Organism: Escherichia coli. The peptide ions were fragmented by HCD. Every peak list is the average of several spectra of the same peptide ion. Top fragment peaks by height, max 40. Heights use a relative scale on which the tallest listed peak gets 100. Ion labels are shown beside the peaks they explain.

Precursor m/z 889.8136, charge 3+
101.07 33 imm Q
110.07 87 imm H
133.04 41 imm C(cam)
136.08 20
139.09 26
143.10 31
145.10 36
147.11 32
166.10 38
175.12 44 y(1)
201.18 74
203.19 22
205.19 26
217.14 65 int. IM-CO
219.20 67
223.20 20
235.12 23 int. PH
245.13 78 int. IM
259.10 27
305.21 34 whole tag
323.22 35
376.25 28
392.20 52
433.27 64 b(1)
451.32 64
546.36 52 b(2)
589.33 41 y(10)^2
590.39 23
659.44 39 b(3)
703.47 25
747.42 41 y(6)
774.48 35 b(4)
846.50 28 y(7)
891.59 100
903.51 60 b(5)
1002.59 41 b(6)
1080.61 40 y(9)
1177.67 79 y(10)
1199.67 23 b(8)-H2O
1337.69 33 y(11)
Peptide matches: {"(itraq8)-QLLDEVQSIC(cam)PPHVTIMQVR": "99%"}
Matched intensity: 57%